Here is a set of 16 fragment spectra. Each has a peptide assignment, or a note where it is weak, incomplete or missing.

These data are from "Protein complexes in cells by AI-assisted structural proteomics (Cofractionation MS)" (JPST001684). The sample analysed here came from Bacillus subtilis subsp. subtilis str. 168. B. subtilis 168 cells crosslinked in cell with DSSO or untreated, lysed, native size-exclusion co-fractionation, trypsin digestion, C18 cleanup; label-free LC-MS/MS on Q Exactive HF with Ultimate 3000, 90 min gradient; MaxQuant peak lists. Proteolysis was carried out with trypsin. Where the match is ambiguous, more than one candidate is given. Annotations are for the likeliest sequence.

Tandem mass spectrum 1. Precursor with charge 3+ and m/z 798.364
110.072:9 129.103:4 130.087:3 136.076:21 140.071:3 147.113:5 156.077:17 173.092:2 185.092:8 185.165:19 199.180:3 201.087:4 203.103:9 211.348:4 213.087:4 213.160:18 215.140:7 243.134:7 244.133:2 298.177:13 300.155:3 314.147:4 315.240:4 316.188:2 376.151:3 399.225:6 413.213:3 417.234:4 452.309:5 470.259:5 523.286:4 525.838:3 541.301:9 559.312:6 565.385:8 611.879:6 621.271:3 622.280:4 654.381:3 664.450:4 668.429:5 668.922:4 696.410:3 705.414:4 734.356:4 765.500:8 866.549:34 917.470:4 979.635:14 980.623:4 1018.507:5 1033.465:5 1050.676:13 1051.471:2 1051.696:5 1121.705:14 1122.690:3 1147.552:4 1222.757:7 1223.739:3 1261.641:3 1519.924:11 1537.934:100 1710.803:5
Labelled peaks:
- 110.072: Imm-H
- 136.076: Imm-Y
- 156.077: y1
- 203.103: a2
- 213.087: b2-H2O
- 314.147: y3
- 376.151: b3-H2O
- 413.213: y4
- 734.356: y13-NH3²⁺
- 1710.803: y15
Putative peptide: ETYASMPEDERENAMLIVSAH
Confidence in the match: possible, 60%
Not ruled out: n/a

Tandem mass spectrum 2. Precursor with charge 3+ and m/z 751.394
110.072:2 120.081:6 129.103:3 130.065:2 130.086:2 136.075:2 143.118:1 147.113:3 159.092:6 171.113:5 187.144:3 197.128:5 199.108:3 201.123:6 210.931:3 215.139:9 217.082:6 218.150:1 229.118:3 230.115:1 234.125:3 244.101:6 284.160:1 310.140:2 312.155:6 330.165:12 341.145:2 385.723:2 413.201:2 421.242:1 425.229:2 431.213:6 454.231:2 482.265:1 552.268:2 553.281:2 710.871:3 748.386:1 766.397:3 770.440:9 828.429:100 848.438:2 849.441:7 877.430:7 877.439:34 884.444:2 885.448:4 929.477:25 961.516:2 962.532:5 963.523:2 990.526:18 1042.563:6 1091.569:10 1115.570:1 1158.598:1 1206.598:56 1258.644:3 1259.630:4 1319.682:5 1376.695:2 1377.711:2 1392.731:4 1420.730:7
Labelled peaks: nothing assigned
Putative peptide: unknown

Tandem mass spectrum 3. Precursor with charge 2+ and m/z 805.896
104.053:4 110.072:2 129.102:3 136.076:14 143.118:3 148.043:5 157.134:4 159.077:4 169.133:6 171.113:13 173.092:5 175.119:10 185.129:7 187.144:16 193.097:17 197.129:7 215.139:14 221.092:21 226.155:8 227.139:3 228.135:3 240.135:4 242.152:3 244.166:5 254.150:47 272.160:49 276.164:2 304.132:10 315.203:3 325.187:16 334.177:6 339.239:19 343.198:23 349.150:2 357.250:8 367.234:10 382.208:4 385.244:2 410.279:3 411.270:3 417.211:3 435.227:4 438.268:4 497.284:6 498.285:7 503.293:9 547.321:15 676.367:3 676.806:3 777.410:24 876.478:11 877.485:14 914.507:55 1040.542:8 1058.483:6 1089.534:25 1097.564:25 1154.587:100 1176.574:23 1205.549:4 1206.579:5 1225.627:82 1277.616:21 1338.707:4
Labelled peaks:
- 136.076: Imm-Y
- 175.119: y1
- 193.097: a2
- 221.092: b2
- 334.177: b3
- 417.211: b4-H2O
- 435.227: b4
- 503.293: y5
- 1089.534: y10
- 1176.574: y11
- 1277.616: y12
Putative peptide: GYLTSC[+71.0371]PTN[+0.9840]VGTGLR
Confidence in the match: likely, 65%
Not ruled out: n/a

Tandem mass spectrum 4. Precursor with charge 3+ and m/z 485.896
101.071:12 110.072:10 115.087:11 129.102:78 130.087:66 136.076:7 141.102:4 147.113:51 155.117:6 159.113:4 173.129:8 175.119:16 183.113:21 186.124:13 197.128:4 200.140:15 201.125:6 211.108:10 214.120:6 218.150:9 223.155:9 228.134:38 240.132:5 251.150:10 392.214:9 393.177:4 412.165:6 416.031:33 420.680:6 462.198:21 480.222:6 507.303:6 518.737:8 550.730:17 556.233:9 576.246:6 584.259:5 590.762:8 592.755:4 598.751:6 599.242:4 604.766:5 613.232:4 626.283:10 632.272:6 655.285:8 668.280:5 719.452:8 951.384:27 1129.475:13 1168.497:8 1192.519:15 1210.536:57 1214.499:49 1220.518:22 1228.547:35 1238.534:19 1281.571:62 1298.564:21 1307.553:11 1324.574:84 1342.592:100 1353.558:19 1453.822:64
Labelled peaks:
- 101.071: Imm-Q
- 129.102: y1-H2O
- 130.087: y1-NH3
- 147.113: y1
- 186.124: internal NV-CO
- 200.140: a2
- 201.125: y2-NH3
- 211.108: b2-NH3
- 214.120: internal NV
- 218.150: y2
- 228.134: b2
- 392.214: y4
- 480.222: parent-NH3³⁺
- 556.233: y10-H2O²⁺
- 951.384: b8
- 1129.475: y10
- 1210.536: y11-H2O
- 1220.518: b11-H2O
- 1228.547: y11
- 1238.534: b11
- 1324.574: y12-H2O
- 1342.592: y12
Putative peptide: INVNTENQISSAK and a calcium ion in place of two protons (+37.947 Da), position not fixed by the fragments
Confidence in the match: probable, 90%
Not ruled out: n/a
Protein: Probable fructose-bisphosphate aldolase (fbaA, P13243)

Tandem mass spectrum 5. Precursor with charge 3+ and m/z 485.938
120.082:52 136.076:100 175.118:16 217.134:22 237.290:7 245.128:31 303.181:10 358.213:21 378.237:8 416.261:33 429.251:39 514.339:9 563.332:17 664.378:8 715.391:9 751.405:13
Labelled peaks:
- 120.082: Imm-F
- 136.076: Imm-Y
- 175.118: y1
- 217.134: a2
- 245.128: b2
- 303.181: y2
- 358.213: b3
- 416.261: y3
- 429.251: b4
- 563.332: y4
- 664.378: y5
- 751.405: y6
Putative peptide: PFLAIYSTFLQR
Confidence in the match: confident, 99%
Not ruled out: n/a
Molecular formula: C71H106N16O17; Theoretical neutral mass: 1454.7922 Da; Intensity explained: 92%; Cleavages seen: 9 of 11; Protein: 1-deoxy-D-xylulose-5-phosphate synthase (dxs, P54523)

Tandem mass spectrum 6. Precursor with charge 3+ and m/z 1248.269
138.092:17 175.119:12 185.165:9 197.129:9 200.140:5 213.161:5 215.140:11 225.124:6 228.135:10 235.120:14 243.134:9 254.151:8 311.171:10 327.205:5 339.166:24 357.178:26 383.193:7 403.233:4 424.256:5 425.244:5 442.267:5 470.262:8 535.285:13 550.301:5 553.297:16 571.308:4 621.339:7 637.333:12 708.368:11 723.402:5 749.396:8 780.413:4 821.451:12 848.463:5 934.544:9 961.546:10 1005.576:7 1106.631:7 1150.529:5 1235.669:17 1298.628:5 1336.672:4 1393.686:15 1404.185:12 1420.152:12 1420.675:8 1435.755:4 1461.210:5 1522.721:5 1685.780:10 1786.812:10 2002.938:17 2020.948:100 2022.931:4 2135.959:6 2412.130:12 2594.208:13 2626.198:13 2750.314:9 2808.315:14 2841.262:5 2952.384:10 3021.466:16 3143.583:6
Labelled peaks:
- 200.140: y2-H2O
- 215.140: a2
- 225.124: b2-H2O
- 243.134: b2
- 339.166: b3-H2O
- 357.178: b3
- 442.267: a4
- 470.262: b4
- 708.368: b6
- 821.451: b7
Putative peptide: ELNLHTLYTQHN(deam)RESWSGFGGHLSIAVSEEEAK isolated at M+2
Confidence in the match: possible, 45%
Not ruled out: ELNLHTLYTQ(deam)HNRESWSGFGGHLSIAVSEEEAK isolated at M+2 [unlikely, 10%]

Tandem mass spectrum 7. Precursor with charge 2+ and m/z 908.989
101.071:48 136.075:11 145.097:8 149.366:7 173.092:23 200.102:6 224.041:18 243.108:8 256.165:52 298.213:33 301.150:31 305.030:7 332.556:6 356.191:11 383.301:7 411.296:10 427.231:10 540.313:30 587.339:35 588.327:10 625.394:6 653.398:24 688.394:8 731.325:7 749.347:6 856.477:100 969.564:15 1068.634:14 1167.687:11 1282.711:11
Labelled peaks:
- 101.071: Imm-Q
- 136.075: Imm-Y
- 145.097: a2
- 173.092: b2
- 200.102: internal AQ
- 301.150: b3
- 587.339: y5
- 688.394: y6
- 731.325: b7-H2O
- 749.347: b7
- 856.477: y8
- 969.564: y9
- 1068.634: y10
- 1167.687: y11
- 1282.711: y12
Putative peptide: TAQYADVVLPATPSLE(me)K
Confidence in the match: probable, 85%
Not ruled out: n/a
Molecular formula: C82H133N19O27; Theoretical neutral mass: 1815.9618 Da; Intensity explained: 58%; Cleavages seen: 9 of 16; Protein: Putative formate dehydrogenase YrhE (yrhE, Q795Y4)

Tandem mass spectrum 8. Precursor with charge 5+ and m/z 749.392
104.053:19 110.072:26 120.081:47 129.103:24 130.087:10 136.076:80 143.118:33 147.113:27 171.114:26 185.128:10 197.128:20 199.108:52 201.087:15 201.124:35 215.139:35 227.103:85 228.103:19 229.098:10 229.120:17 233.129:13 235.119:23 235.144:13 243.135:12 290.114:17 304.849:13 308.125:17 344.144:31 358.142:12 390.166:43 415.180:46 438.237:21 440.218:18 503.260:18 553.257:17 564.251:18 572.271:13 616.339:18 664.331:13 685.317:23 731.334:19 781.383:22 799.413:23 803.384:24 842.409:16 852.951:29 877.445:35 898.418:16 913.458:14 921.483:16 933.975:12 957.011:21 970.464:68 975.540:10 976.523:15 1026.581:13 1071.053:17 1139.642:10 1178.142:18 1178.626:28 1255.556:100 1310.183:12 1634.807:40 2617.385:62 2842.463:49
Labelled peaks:
- 104.053: Imm-M
- 110.072: Imm-H
- 129.103: y1-H2O
- 130.087: y1-NH3
- 136.076: Imm-Y
- 147.113: y1
- 390.166: internal PEY
- 553.257: b5-H2O
- 685.317: b6
- 781.383: b7-NH3
- 852.951: y15²⁺
- 921.483: y16²⁺
- 957.011: y17²⁺
- 1026.581: y8
- 1071.053: y19²⁺
- 1139.642: y9
- 1178.142: y21²⁺
- 2617.385: y23
Putative peptide: QLAEENLTPEYVTIDIAHGHSNAVIEMIQHLKK isolated at M+1
Confidence in the match: probable, 90%
Not ruled out: n/a
Molecular formula: C165H265N45O52S; Theoretical neutral mass: 3740.9196 Da; Intensity explained: 28%; Cleavages seen: 10 of 32; Protein: GMP reductase (guaC, O05269)

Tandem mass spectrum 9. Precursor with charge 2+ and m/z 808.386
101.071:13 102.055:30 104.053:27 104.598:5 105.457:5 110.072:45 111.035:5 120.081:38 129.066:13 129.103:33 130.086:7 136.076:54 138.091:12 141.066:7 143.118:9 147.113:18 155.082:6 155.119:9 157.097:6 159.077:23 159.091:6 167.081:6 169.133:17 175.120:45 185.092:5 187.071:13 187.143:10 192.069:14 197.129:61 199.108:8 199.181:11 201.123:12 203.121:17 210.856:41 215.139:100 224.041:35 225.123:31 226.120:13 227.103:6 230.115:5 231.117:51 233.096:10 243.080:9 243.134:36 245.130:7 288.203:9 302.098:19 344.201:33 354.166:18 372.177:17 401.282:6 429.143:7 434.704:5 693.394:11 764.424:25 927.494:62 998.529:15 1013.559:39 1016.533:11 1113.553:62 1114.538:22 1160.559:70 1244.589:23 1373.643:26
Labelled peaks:
- 102.055: a1
- 104.053: Imm-M
- 136.076: Imm-Y
- 159.077: internal N(deam)A-CO
- 175.120: y1
- 187.071: internal N(deam)A
- 215.139: a2
- 225.123: b2-H2O
- 243.134: b2
- 288.203: y2
- 354.166: b3-H2O
- 372.177: b3
- 401.282: y3
- 693.394: y5
- 764.424: y6
- 927.494: y7
- 998.529: y8
- 1113.553: y9
- 1244.589: y10
- 1373.643: y11
Putative peptide: EIEMN(deam)AYAYELIR
Confidence in the match: confident, 99%
Not ruled out: n/a
Molecular formula: C72H110N16O24S; Theoretical neutral mass: 1614.7600 Da; Intensity explained: 45%; Cleavages seen: 10 of 12; Protein: Uncharacterized protein YslB (yslB, P42955)

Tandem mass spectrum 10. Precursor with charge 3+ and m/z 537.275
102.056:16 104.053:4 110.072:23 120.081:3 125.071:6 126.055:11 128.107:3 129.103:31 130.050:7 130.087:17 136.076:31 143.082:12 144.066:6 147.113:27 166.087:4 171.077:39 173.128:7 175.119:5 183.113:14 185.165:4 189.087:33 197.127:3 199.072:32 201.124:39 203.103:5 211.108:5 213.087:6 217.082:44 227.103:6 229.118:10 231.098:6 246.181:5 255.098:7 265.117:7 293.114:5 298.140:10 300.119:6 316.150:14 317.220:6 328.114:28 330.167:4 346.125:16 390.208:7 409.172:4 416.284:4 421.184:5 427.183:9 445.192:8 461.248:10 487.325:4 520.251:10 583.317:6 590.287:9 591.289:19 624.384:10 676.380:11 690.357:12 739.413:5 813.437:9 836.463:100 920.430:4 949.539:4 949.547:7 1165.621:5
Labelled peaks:
- 102.056: Imm-E
- 110.072: Imm-H
- 129.103: y1-H2O
- 130.087: y1-NH3
- 147.113: y1
- 173.128: internal VT-CO
- 183.113: internal VT-H2O
- 189.087: a2
- 199.072: b2-H2O
- 201.124: internal VT
- 203.103: internal TE-CO
- 211.108: internal EV-H2O
- 213.087: internal PD
- 217.082: b2
- 229.118: internal EV
- 231.098: internal TE
- 246.181: y2
- 298.140: internal VTD-H2O
- 316.150: internal VTD
- 317.220: y3
- 328.114: b3-H2O
- 330.167: internal TEV
- 346.125: b3
- 416.284: y4
- 421.184: internal PDHA
- 427.183: b4-H2O
- 445.192: b4
- 487.325: y5
- 520.251: internal PDHAV
- 583.317: y11²⁺
- 591.289: internal PDHAVA
- 624.384: y6
- 739.413: y7
- 836.463: y8
- 949.547: y9
- 1165.621: y11
Putative peptide: N(deam)TEVTDIPDHAVAVK
Confidence in the match: confident, 98%
Not ruled out: n/a
Molecular formula: C69H112N18O26; Theoretical neutral mass: 1608.7995 Da; Intensity explained: 71%; Cleavages seen: 12 of 14; Protein: Acetate kinase (ackA, P37877)

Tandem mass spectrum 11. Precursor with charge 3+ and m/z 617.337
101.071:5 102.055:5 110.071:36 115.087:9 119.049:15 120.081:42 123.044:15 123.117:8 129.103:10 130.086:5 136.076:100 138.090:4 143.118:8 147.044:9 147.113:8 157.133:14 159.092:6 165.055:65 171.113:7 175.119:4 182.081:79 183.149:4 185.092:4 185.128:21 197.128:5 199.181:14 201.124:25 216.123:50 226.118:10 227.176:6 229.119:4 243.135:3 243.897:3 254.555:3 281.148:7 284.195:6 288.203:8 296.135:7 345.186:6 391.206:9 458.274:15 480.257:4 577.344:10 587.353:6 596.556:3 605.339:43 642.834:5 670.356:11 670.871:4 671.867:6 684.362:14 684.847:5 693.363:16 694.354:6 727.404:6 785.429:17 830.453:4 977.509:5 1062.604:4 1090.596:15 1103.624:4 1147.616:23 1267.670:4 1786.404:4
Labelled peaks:
- 101.071: Imm-Q
- 110.071: Imm-H
- 120.081: Imm-F
- 136.076: Imm-Y
- 143.118: internal IG-CO
- 157.133: internal IA-CO
- 171.113: internal IG
- 182.081: y1
- 185.128: internal IA
- 226.118: internal PQ
- 281.148: y2
- 284.195: internal IAV
- 296.135: internal GHT
- 345.186: b3
- 458.274: b4
- 480.257: b8-H2O²⁺
- 577.344: a5
- 605.339: b5
- 642.834: b11²⁺
- 684.362: b12-H2O²⁺
- 684.847: b12-NH3²⁺
- 693.363: b12²⁺
- 785.429: b14²⁺
- 830.453: b7
- 977.509: b8
- 1062.604: a9
- 1090.596: b9
- 1147.616: b10
- 1267.670: b11-NH3
Putative peptide: RSTIFPQFIGHTIAVY
Confidence in the match: confident, 99%
Not ruled out: n/a
Molecular formula: C88H132N22O22; Theoretical neutral mass: 1848.9887 Da; Intensity explained: 60%; Cleavages seen: 11 of 15; Protein: Small ribosomal subunit protein uS19 (rpsS, P21476)

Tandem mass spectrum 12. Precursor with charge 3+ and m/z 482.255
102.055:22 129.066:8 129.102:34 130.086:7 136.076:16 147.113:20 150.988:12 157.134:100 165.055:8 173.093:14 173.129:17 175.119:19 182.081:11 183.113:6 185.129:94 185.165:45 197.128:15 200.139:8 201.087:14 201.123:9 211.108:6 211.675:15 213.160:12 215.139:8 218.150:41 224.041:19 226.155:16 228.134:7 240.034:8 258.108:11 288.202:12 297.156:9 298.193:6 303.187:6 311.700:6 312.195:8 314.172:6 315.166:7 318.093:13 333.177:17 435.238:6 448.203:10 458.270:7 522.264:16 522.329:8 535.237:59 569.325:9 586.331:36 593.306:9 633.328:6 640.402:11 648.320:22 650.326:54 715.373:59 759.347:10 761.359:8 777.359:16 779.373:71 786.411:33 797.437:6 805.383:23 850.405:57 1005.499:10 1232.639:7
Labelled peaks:
- 102.055: Imm-E
- 129.102: y1-H2O
- 130.086: y1-NH3
- 147.113: y1
- 200.139: y2-H2O
- 201.123: y2-NH3
- 218.150: y2
- 226.155: b2
- 315.166: y3-H2O
- 333.177: y3
- 448.203: y4
- 535.237: y5
- 569.325: b5
- 648.320: y6
- 759.347: y7-H2O
- 777.359: y7
- 797.437: b7
Putative peptide: PKIETVEISDDAK
Confidence in the match: confident, 99%
Not ruled out: n/a
Molecular formula: C62H105N15O24; Theoretical neutral mass: 1443.7457 Da; Intensity explained: 25%; Cleavages seen: 9 of 12; Protein: DNA-directed RNA polymerase subunit alpha (rpoA, P20429)

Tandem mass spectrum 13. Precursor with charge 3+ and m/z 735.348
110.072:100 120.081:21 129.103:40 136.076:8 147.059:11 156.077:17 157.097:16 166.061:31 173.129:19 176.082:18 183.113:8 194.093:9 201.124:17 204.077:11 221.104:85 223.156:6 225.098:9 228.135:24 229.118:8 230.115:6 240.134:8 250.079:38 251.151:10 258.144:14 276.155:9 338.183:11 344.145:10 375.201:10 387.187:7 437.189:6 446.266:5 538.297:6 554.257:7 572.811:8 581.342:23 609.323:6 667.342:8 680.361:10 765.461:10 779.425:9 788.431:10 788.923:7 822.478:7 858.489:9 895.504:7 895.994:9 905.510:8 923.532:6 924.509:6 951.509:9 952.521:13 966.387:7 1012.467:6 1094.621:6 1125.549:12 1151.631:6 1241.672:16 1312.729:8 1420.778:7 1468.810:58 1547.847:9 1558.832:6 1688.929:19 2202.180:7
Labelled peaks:
- 110.072: Imm-H
- 129.103: y1-H2O
- 136.076: Imm-Y
- 437.189: b4
- 446.266: y4
- 609.323: y5
- 680.361: y6
- 951.509: y9
- 966.387: b9
- 1125.549: y10
Putative peptide: GHQNPDTDTIC[+71.0371]SAIAYADLK
Confidence in the match: probable, 90%
Not ruled out: n/a
Protein: Manganese-dependent inorganic pyrophosphatase (ppaC, P37487)

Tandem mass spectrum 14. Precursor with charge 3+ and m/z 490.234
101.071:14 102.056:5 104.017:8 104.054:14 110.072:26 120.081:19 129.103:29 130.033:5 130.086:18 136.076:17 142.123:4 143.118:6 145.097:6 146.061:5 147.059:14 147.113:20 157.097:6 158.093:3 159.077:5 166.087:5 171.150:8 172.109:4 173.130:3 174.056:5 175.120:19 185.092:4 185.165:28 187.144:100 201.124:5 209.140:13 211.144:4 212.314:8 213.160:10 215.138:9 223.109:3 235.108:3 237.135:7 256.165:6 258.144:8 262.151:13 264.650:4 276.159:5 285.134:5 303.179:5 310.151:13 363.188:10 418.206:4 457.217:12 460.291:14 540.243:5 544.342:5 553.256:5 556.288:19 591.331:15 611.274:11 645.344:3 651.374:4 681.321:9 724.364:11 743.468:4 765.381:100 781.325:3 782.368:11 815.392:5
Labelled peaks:
- 102.056: Imm-E
- 104.054: Imm-M
- 110.072: Imm-H
- 120.081: Imm-F
- 129.103: y1-H2O
- 130.086: y1-NH3
- 145.097: a2
- 147.113: y1
- 258.144: y2-H2O
- 276.159: y2
- 310.151: b3
- 363.188: y3
- 457.217: b4
- 553.256: y4
- 556.288: b5
- 681.321: y6
- 782.368: y7
Putative peptide: TAHFVMTGAW(kyn)SEK
Confidence in the match: probable, 90%
Not ruled out: n/a
Molecular formula: C65H97N17O20S; Theoretical neutral mass: 1467.6816 Da; Intensity explained: 30%; Cleavages seen: 9 of 12; Protein: Phosphoserine aminotransferase (serC, P80862)

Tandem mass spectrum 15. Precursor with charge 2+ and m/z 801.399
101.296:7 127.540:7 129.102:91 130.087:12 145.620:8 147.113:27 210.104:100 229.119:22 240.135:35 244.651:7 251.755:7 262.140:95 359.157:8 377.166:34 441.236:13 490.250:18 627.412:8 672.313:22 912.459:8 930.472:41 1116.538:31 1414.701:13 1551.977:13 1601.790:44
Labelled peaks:
- 129.102: y1-H2O
- 130.087: y1-NH3
- 147.113: y1
- 229.119: b2
- 262.140: y2
- 359.157: y3-H2O
- 377.166: y3
- 441.236: internal EPTL
- 490.250: y4
- 672.313: b6
- 912.459: y8-H2O
- 930.472: y8
- 1116.538: y10
- 1601.790: parent
Putative peptide: LDEKGEPTLELN(deam)DK
Confidence in the match: confident, 99%
Not ruled out: n/a
Molecular formula: C68H112N16O28; Theoretical neutral mass: 1600.7832 Da; Intensity explained: 69%; Cleavages seen: 7 of 13; Protein: Glutamine synthetase (glnA, P12425)

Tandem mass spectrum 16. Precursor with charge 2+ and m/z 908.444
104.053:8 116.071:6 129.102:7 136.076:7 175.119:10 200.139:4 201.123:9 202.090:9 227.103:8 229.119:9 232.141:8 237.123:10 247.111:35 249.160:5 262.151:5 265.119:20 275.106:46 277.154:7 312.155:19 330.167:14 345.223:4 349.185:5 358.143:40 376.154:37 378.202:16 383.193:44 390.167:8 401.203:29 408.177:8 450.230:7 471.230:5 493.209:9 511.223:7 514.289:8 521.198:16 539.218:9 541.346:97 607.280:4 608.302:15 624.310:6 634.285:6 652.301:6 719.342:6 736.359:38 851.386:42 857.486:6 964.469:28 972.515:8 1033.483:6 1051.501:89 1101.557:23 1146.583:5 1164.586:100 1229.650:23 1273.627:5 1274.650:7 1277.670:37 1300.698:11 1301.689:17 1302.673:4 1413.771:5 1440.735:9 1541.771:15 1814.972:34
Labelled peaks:
- 104.053: Imm-M
- 136.076: Imm-Y
- 175.119: y1
- 201.123: internal LS
- 229.119: internal LD
- 237.123: internal TY-CO
- 247.111: a2
- 249.160: internal YI-CO
- 262.151: y2
- 265.119: internal TY
- 275.106: b2
- 277.154: internal YI
- 349.185: y3
- 358.143: b3-H2O
- 376.154: b3
- 378.202: internal TYI
- 390.167: internal E(me)TY-H2O
- 408.177: internal E(me)TY
- 450.230: y4
- 511.223: a4
- 539.218: b4
- 608.302: y6
- 624.310: a5
- 634.285: b5-H2O
- 652.301: b5
- 736.359: y7
- 851.386: y8
- 964.469: y9
- 1033.483: y10-H2O
- 1051.501: y10
- 1146.583: y11-H2O
- 1164.586: y11
- 1277.670: y12
- 1440.735: y13
- 1541.771: y14
Putative peptide: ME(me)TYILSLDQGTTSSR
Confidence in the match: probable, 90%
Not ruled out: n/a
Molecular formula: C76H126N20O29S; Theoretical neutral mass: 1814.8720 Da; Intensity explained: 62%; Cleavages seen: 13 of 15; Protein: Glycerol kinase (glpK, P18157)